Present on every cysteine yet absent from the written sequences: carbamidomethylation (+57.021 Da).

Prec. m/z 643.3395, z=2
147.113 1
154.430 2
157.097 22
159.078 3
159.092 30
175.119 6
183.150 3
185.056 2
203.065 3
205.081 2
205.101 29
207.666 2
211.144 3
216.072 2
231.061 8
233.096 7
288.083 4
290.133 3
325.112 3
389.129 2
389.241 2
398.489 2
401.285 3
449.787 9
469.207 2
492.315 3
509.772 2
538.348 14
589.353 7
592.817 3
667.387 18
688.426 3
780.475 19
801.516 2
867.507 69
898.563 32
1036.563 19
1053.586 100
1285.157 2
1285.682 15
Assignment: TMWSLEHLLR
How sure: confident
Modifications: none
Chemical formula: C58H92N16O15S
Precursor error: -0.3 ppm
Intensity explained: 72%
Bonds covered: 8 of 9
From protein: UDP-glucuronosyltransferase (LOC113499669, A0A7E5W5U4)
Measured neutral mass: 1284.664 Da
Order not fixed by the main ion series: none
Explained peaks: 175.119 (y(1) +R); 401.285 (y(3) +LL); 538.348 (y(4) +H); 667.387 (y(5) +E); 780.475 (y(6) +L); 867.507 (y(7) +S); 1053.586 (y(8) +W); 592.817 (y(9)^2+ +M); 233.096 (b(2) +TM); 1036.563 (y(8)-17); 205.101 (a(2)); 1285.682 (prec); 159.092 (imm(W))

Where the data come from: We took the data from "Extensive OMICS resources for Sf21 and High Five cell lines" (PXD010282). Species in the dataset: Spodoptera frugiperda and Trichoplusia ni. Proteolysis: trypsin. Fragment m/z values are singly charged equivalents where a charge could be assigned, and as recorded otherwise.